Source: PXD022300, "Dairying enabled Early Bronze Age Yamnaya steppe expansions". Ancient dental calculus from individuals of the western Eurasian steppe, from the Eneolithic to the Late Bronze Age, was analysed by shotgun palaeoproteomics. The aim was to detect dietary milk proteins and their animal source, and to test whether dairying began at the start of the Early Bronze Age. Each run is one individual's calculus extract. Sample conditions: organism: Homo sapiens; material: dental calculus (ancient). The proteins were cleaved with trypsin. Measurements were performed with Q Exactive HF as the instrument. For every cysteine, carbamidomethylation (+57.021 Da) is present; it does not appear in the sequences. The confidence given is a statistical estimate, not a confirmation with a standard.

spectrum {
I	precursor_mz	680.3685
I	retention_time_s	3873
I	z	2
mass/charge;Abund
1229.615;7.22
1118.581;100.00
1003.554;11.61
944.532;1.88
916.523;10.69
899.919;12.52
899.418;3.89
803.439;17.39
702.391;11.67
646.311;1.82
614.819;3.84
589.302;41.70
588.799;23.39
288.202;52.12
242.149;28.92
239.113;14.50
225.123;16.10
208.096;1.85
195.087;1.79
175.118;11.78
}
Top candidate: LQDSLTIWDLR
Match confidence: 0.99
Could also be: n/a
Mods: none | Elemental formula: C61H98N16O19 | Matched intensity: 84% | Backbone bonds with an ion: 8 of 10 | Order taken from the database: L1-Q2, W8-D9
Ions assigned: y1 175.118, y2 288.202, y4 589.302, y5 702.391, y6 803.439, y7 916.523, y8 1003.554, y9 1118.581, b2 242.149, y10-NH3 1229.615, y10-H2O 2+ 614.819, b2-NH3 225.123